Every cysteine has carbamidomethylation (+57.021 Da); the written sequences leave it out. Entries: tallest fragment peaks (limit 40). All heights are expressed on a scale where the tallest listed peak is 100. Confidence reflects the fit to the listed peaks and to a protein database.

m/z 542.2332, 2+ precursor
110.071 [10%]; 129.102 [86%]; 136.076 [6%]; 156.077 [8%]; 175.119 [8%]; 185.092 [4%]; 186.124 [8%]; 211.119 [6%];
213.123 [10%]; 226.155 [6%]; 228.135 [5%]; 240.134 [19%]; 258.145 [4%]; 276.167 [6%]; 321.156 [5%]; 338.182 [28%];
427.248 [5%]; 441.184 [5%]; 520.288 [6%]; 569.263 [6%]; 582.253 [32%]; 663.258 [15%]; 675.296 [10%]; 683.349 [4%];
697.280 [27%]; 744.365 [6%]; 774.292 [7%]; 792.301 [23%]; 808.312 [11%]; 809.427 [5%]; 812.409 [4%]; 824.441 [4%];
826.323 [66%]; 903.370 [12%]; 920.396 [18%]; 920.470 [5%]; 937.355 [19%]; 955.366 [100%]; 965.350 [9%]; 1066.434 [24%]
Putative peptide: KEEDEDRY
Confidence: almost certain
Elemental formula: C44H66N12O20; Calculated monoisotopic mass: 1082.4516 Da; Precursor error: +0.2 ppm; Backbone bonds with an ion: 5 of 7; Source protein: Large ribosomal subunit protein uL18 (rpl-5, P49405); Protein positions: 211-218; Neutral mass: 1082.452 Da; Residues whose order the peaks leave open: E5-D6, R7-Y8
Fragment matches:
110.071 [10%] <n/a>; 129.102 [86%] <n/a>; 136.076 [6%] <Y immonium>; 156.077 [8%] <n/a>; 175.119 [8%] <n/a>; 185.092 [4%] <n/a>; 186.124 [8%] <n/a>; 211.119 [6%] <n/a>;
213.123 [10%] <n/a>; 226.155 [6%] <n/a>; 228.135 [5%] <n/a>; 240.134 [19%] <b2-H2O>; 258.145 [4%] <b2>; 276.167 [6%] <n/a>; 321.156 [5%] <y2-NH3>; 338.182 [28%] <y2>;
427.248 [5%] <n/a>; 441.184 [5%] <n/a>; 520.288 [6%] <n/a>; 569.263 [6%] <n/a>; 582.253 [32%] <y4>; 663.258 [15%] <n/a>; 675.296 [10%] <n/a>; 683.349 [4%] <n/a>;
697.280 [27%] <y5>; 744.365 [6%] <n/a>; 774.292 [7%] <n/a>; 792.301 [23%] <n/a>; 808.312 [11%] <y6-H2O>; 809.427 [5%] <n/a>; 812.409 [4%] <n/a>; 824.441 [4%] <n/a>;
826.323 [66%] <y6>; 903.370 [12%] <n/a>; 920.396 [18%] <n/a>; 920.470 [5%] <n/a>; 937.355 [19%] <y7-H2O>; 955.366 [100%] <y7>; 965.350 [9%] <n/a>; 1066.434 [24%] <n/a>

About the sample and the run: The sample derives from Caenorhabditis elegans. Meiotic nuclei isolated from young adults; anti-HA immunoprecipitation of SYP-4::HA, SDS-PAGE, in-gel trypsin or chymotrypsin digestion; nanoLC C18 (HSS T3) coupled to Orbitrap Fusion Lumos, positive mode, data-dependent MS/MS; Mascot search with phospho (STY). Conditions of this sample: strain: syp-4::ha(ie29); gfp::cosa-1(meIs8); genotype: HA-tagged SYP-4, GFP-tagged COSA-1; material: meiotic nuclei from germline; time: young adult (48 hours after L1); medium: peptone-enriched nematode growth medium with E. coli OP50; treatment: bait: anti-HA antibody (SYP-4::HA); extract: anti-HA immunoprecipitation, in-gel digestion. Proteolytic enzyme: chymotrypsin.